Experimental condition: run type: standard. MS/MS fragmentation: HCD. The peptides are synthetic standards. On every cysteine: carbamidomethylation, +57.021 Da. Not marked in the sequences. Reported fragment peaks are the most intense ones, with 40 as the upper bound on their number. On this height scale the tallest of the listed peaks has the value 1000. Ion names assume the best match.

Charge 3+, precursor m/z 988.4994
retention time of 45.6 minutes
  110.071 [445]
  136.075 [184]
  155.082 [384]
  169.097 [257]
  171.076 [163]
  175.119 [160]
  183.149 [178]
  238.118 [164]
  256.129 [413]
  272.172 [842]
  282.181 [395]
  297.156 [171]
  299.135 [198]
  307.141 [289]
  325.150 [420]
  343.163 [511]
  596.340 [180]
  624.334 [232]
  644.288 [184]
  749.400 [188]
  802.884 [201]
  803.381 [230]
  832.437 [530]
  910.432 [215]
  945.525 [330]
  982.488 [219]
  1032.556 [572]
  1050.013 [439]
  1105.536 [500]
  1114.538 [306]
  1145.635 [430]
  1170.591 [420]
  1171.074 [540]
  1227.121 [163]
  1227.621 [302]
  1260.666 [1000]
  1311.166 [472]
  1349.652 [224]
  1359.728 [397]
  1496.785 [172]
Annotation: 175.12: y1 +R | 272.17: y2 +P | 832.44: y7 | 945.53: y8 +L | 1032.56: y9 +S | 1145.64: y10 +L | 1260.67: y11 +D | 1359.73: y12 +V | 1496.79: y13 +H | 1050.01: y19++ | 1170.59: y21++ +LQ | 1227.12: y22++ +L | 1311.17: y24++ +PA | 155.08: b2 +PG | 256.13: b3 +T | 343.16: b4 +S | 624.33: b7 +PAL | 802.88: b16++ | 1105.54: y20-NH3++ | 238.12: b3-H2O | 325.15: b4-H2O | 596.34: a7 | 982.49: prec-H2O+++ | 169.10: internal PA | 282.18: internal PAL | 110.07: H immonium | 803.38: b16++ iso1 | 1227.62: y22++ iso1
Suggested sequence: PGTSPALLQGTAEEDHVDLSLSCTLVPR, probability 0.99
Bonds covered: 15 of 27
Neutral mass: 2962.476 Da
Residues whose order the peaks leave open: P1-G2, P5-A6, L8-Q9, G10-D15, S22-V26